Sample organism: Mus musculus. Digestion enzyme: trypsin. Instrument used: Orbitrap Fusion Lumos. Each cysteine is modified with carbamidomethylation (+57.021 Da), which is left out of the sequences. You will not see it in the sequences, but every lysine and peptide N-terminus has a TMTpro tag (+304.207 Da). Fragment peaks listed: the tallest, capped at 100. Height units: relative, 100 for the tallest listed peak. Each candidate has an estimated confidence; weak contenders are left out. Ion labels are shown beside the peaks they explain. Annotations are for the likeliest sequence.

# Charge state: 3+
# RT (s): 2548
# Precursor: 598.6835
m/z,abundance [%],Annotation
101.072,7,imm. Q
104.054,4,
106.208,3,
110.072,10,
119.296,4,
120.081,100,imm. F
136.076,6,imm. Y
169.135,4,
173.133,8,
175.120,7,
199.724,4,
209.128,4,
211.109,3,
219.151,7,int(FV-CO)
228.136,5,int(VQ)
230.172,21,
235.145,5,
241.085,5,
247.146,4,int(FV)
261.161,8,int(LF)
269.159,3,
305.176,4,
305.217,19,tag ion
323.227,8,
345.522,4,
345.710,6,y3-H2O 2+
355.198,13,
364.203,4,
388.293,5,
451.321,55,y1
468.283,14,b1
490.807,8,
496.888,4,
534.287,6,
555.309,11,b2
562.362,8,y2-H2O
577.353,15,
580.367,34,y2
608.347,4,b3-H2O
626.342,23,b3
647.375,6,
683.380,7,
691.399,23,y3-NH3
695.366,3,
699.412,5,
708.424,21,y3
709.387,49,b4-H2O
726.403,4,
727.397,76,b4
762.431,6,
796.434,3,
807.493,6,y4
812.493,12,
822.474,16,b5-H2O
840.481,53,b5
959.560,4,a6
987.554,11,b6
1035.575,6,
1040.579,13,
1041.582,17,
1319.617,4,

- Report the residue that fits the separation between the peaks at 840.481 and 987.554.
  The distance between the peaks is 147.073, which fits the residue mass of phenylalanine (F), 147.068.

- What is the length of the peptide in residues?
  Residue count: 10.

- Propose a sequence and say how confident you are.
  YSATLFVQEK
Probability correct: 0.99

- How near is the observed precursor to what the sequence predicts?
  Theoretical m/z = 598.6813, thus error = +3.7 ppm.